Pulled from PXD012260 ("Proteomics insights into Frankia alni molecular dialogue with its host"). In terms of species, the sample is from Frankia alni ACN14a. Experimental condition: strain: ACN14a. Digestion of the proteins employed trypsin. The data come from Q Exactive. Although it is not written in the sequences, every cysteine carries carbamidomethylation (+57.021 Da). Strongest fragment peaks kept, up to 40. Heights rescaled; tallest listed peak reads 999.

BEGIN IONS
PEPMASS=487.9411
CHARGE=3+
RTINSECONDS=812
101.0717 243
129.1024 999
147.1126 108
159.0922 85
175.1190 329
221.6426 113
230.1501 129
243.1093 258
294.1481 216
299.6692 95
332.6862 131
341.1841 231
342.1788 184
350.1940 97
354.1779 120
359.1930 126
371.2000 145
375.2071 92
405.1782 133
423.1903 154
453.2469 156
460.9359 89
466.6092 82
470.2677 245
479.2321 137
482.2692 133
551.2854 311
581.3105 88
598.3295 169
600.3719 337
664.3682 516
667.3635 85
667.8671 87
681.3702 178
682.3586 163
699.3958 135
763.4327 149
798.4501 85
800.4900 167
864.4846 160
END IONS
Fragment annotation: [(147.1126, "y(1) +K"), (294.1481, "y(2) +M[+15.9949]"), (423.1903, "y(3) +E"), (551.2854, "y(4) +K"), (664.3682, "y(5) +I"), (332.6862, "y(5)^2+"), (763.4327, "y(6) +V"), (864.4846, "y(7) +T"), (667.3635, "y(11)^2+"), (371.2000, "b(3) +KNQ"), (470.2677, "b(4) +V"), (598.3295, "b(5) +Q"), (299.6692, "b(5)^2+"), (350.1940, "b(6)^2+ +T"), (798.4501, "b(7) +V"), (129.1024, "y(1)-H2O"), (230.1501, "y(2)-CH4SO"), (359.1930, "y(3)-CH4SO"), (405.1782, "y(3)-H2O"), (600.3719, "y(5)-CH4SO"), (800.4900, "y(7)-CH4SO"), (354.1779, "b(3)-NH3"), (453.2469, "b(4)-NH3"), (581.3105, "b(5)-NH3"), (681.3702, "b(6)-H2O"), (682.3586, "b(6)-NH3"), (341.1841, "b(6)-H2O^2+"), (466.6092, "parent-CH4SO^3+"), (482.2692, "parent-NH3^3+"), (243.1093, "NQ internal"), (342.1788, "NQV internal"), (101.0717, "Imm-Q"), (667.8671, "y(11)^2+ M+1")]
Leading candidate: KNQVQTVIKEM[+15.9949]K
Chance of being right: 99%
PTMs: oxidation on M11; Matched intensity: 87%; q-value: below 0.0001; Protein: Translation initiation factor IF-3 (infC, Q0RF98); Protein's organism: Frankia alni; Neutral mass: 1460.801 Da; Stretches of unproven order: N2-Q3